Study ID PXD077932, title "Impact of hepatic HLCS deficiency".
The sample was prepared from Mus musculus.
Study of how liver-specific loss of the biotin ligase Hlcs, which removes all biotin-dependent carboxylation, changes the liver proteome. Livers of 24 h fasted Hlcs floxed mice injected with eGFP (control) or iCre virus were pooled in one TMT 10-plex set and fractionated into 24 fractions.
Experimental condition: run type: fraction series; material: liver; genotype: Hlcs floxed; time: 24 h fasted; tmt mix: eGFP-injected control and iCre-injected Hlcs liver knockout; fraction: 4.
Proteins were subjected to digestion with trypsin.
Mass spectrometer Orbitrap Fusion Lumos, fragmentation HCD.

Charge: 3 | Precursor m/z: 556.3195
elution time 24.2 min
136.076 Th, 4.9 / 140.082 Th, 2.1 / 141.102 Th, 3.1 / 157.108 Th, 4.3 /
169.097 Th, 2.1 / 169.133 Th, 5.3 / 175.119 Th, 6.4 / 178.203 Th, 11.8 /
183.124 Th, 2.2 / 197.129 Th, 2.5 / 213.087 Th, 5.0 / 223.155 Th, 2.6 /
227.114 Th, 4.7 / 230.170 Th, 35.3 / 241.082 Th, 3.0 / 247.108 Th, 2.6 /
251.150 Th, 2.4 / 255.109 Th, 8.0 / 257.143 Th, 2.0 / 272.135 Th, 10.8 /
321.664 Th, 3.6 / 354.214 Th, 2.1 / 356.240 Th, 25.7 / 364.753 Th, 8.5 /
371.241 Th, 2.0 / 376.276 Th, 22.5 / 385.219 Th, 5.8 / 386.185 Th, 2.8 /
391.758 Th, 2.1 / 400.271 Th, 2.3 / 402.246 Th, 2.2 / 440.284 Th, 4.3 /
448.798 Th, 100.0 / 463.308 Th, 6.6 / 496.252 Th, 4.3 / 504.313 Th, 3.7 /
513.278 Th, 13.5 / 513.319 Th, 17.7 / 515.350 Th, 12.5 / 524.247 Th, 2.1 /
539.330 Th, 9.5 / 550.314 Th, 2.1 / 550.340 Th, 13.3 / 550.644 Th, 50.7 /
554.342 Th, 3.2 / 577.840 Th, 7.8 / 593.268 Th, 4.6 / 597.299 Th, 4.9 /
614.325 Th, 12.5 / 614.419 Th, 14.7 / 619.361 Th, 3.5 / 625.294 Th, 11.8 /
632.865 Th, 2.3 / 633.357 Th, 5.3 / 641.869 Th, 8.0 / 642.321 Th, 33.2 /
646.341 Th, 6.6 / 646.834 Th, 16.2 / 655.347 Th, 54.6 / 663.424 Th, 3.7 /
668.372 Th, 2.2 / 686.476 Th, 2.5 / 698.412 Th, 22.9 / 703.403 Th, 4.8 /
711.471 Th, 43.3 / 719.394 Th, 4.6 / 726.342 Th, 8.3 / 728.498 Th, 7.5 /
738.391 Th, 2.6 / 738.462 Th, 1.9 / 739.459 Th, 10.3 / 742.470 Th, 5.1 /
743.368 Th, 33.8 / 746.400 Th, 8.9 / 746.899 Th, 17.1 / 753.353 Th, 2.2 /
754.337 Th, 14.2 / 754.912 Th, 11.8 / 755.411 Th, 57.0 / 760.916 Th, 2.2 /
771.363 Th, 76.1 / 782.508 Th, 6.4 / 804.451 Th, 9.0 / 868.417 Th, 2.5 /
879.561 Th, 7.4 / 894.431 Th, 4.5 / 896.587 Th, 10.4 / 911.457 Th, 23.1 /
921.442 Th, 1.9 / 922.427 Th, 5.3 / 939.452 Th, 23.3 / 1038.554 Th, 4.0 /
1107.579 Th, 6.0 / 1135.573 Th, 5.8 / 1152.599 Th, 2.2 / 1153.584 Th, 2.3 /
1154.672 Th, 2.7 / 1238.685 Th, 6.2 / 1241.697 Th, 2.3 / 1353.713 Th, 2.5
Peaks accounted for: 376.276: y1 +K(tmt); 728.498: y4 +PVR; 364.753: y4(2+); 400.271: y5(2+) +A; 896.587: y6 +P; 448.798: y6(2+); 513.319: y7(2+) +E; 1154.672: y8 +E; 577.840: y8(2+); 641.869: y9(2+) +Q; 698.412: y10(2+) +L; 272.135: b2 +RD; 385.219: b3 +L; 513.278: b4 +Q; 257.143: b4(2+); 642.321: b5 +E; 321.664: b5(2+); 771.363: b6 +E; 386.185: b6(2+); 868.417: b7 +P; 939.452: b8 +A; 1135.573: b10 +PV; 646.341: b11(2+) +R; 515.350: y2-NH3; 614.419: y3-NH3; 711.471: y4-NH3; 356.240: y4-NH3(2+); 782.508: y5-NH3; 391.758: y5-NH3(2+); 879.561: y6-NH3; 440.284: y6-NH3(2+); 504.313: y7-H2O(2+); 632.865: y9-H2O(2+); 633.357: y9-NH3(2+); 255.109: b2-NH3; 496.252: b4-NH3; 625.294: b5-NH3; 753.353: b6-H2O; 754.337: b6-NH3; 921.442: b8-H2O; 922.427: b8-NH3; 614.325: a5; 743.368: a6; 911.457: a8; 1107.579: a10; 550.314: p-H2O(3+); 550.644: p-NH3(3+); 141.102: int. PA-CO; 169.097: int. PA; 169.133: int. PV-CO; 197.129: int. PV; 230.170: whole tag
Hits:
* RDLQEEPAPVRK(tmt) (prob. 0.99)
Theoretical neutral mass: 1665.9365 Da
Error: +0.1 ppm
Intensity explained: 68%
Bond coverage: 9 of 11
From protein: Leucine-rich PPR motif-containing protein, mitochondrial (Lrpprc, Q6PB66)
Observed mass: 1665.937 Da
Residues whose order the peaks leave open: R1-D2, P9-V10